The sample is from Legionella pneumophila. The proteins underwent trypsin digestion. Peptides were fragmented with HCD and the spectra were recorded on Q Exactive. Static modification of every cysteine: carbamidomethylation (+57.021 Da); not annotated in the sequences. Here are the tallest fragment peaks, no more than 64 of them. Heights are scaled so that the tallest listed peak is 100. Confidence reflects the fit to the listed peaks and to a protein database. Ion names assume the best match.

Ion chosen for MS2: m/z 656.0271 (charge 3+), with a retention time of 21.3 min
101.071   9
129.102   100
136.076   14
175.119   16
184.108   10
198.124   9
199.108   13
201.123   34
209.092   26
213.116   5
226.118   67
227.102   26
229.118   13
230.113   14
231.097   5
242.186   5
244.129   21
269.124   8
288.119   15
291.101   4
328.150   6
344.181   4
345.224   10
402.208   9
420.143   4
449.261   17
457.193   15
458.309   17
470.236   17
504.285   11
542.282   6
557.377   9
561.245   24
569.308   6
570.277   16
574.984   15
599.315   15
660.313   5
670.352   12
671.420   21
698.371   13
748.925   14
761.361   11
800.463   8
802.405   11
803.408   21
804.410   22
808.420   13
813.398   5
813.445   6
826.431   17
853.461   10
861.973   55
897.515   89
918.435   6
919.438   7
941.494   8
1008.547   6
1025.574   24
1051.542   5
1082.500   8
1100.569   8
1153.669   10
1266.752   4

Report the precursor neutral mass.
1965.059 Da, where the mass equals 3 times (m/z − 1.00728).

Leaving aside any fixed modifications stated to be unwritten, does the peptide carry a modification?
Modifications to report: none.

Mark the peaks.
- 175.119: y1
- 345.224: y3
- 458.309: y4
- 557.377: y5
- 671.420: y6
- 800.463: y7
- 897.515: y8
- 449.261: y8²⁺
- 1025.574: y9
- 1153.669: y10
- 1266.752: y11
- 748.925: y13²⁺
- 813.445: y14²⁺
- 861.973: y15²⁺
- 574.984: y15³⁺
- 244.129: b2
- 813.398: b7
- 941.494: b8
- 1008.547: y9-NH3
- 504.285: y9-H2O²⁺
- 853.461: y15-NH3²⁺
- 226.118: b2-H2O
- 227.102: b2-NH3
- 1051.542: b9-H2O
- 231.097: internal ET
- 242.186: internal LK
- 328.150: internal PET
- 344.181: internal TEL
- 457.193: internal PETE
- 570.277: internal PETEL
- 698.371: internal PETELK
- 101.071: Imm-Q

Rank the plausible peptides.
DKPETELKQPENVIAVR
Confidence: firm